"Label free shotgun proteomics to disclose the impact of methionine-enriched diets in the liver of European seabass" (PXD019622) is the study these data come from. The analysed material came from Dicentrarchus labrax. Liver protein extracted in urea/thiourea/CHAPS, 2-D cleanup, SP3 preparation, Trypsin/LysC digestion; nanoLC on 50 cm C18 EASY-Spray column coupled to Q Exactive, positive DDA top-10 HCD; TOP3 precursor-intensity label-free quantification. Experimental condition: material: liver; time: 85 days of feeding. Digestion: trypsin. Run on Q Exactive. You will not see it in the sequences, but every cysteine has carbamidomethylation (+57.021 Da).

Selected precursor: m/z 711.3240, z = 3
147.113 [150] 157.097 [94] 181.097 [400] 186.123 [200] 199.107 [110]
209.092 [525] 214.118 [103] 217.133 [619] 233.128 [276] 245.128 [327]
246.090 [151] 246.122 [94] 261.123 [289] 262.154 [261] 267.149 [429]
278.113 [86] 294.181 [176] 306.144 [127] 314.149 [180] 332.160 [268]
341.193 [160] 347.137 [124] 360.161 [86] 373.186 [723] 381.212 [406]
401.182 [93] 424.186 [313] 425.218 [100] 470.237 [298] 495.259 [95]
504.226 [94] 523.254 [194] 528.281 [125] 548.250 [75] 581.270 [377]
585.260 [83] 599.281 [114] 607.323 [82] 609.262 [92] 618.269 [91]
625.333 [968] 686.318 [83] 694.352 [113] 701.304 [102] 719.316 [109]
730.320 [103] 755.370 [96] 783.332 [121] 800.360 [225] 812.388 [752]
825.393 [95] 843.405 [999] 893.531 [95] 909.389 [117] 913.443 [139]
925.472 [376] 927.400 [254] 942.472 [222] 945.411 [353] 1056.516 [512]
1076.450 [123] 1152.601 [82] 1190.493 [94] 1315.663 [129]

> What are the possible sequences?
EPPFQMNTMNVMSPFSFK (confidence 99%)

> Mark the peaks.
147.11 y1 | 186.12 internal-NV-CO | 199.11 a2 | 209.09 b2-H2O | 214.12 internal-NV | 217.13 internal-PF-CO | 245.13 internal-PF | 246.09 internal-MN | 294.18 y2 | 306.14 b3-H2O | 314.15 internal-SPF-H2O | 332.16 internal-SPF | 347.14 internal-MNT | 373.19 internal-PFQ | 381.21 y3 | 470.24 internal-PPFQ | 504.23 internal-PFQM | 528.28 y4 | 581.27 b5-H2O | 599.28 b5 | 607.32 y5-H2O | 618.27 internal-PFQMN | 625.33 y5 | 694.35 y6-H2O | 719.32 internal-PFQMNT | 730.32 b6 | 825.39 y7-H2O | 843.41 y7 | 927.40 b8-H2O | 942.47 y8 | 945.41 b8 | 1056.52 y9 | 1076.45 b9 | 1190.49 b10

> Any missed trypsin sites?
The peptide contains none.